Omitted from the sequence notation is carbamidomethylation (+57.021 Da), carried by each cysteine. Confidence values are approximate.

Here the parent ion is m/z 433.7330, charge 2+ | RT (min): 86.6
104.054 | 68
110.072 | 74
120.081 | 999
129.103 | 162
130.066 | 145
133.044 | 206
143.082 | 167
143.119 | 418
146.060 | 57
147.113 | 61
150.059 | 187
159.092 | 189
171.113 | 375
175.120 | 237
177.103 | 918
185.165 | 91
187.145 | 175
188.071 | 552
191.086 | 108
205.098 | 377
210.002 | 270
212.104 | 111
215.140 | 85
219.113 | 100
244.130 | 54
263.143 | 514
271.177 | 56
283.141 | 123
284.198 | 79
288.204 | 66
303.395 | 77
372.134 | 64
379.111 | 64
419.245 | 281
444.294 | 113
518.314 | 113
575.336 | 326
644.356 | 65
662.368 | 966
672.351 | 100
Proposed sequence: GFSGVMLR (99%)
Elemental formula: C38H63N11O10S
Calculated monoisotopic mass: 865.4480 Da
Mass error: +4.0 ppm
Intensity explained: 49%
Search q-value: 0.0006
From protein: Complex I-49kD (ND-49, Q9V4E0)
Measured neutral mass: 865.451 Da
Peaks accounted for:
F immonium	120.081
y6	662.368
a2	177.103
b2	205.098
y5	575.336
y3	419.245
y1	175.120
y4	518.314
M immonium	104.054
y2	288.204
y6-H2O	644.356
y2-NH3	271.177
internal SGV	244.130

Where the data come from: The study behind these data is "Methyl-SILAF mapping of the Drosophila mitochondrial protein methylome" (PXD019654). The biological material was derived from Drosophila melanogaster. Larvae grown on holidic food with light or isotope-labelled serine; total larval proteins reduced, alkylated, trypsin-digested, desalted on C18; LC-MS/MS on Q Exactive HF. Enzyme used for proteolysis: trypsin. The peptide ions were fragmented by HCD.